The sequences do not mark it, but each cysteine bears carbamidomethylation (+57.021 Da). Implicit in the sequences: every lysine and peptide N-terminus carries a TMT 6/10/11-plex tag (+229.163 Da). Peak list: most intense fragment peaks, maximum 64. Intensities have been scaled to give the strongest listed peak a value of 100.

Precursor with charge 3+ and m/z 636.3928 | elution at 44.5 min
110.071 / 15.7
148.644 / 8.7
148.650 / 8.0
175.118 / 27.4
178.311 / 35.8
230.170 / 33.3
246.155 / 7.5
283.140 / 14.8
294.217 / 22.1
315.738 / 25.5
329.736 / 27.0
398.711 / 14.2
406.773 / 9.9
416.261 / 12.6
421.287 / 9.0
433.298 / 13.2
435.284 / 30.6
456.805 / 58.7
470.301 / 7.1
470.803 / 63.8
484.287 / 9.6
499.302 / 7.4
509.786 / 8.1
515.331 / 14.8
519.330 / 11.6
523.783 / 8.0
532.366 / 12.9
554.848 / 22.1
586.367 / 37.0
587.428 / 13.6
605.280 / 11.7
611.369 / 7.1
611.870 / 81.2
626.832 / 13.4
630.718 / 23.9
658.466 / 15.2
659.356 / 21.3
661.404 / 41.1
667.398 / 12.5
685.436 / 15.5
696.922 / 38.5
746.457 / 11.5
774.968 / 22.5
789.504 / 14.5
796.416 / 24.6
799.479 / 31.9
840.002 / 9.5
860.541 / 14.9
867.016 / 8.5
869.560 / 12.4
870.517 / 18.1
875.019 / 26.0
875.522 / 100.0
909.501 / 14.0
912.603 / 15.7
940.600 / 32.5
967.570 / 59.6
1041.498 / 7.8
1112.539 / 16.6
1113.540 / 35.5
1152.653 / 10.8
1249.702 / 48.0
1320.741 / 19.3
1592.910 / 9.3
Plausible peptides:
  KAPGGAPANVAVGIAR (near certain, 99%)
PTMs: only the fixed ones
Elemental formula: C79[13C]8H149N23[15N]2O22
Calculated mass: 1906.1518 Da
Mass error: +2.5 ppm
Intensity explained: 60%
Cleavages seen: 15 of 15
Precursor neutral mass: 1906.157 Da
Stretches of unproven order: none
Annotation:
611.870: b9^2+
470.803: b6^2+
967.570: y10
1249.702: y14
661.404: b10^2+
696.922: b11^2+
586.367: y6
230.170: whole tag
940.600: b6
799.479: y8
435.284: b5^2+
175.118: y1
329.736: b2^2+
630.718: parent-17^3+
774.968: b13^2+
294.217: b1^2+
554.848: b8^2+
1320.741: y15
870.517: y9
912.603: a6
685.436: y7
658.466: b2
515.331: y5
283.140: internal PAN
587.428: b1
416.261: y4
869.560: b5
519.330: b7^2+
746.457: b12^2+
1152.653: y13
406.773: b4^2+
484.287: y10^2+
246.155: y2
Probable second peptide in the scan: LSGGDHIHAGTVVGK, 3+, precursor 636.04. Ions: y2 433.298, y3 532.366, b5 659.356, y6 789.504, b6 796.416, y7 860.541, b7 909.501

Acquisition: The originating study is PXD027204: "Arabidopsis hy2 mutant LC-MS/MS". This sample is of Arabidopsis thaliana origin. Conditions of this sample: strain: Col-4; material: seedlings; genotype: wild type; medium: half-strength Murashige and Skoog, 1% sucrose, agar; fraction: 5. Protease: trypsin. Spectra from Orbitrap Fusion Lumos, fragmentation method HCD.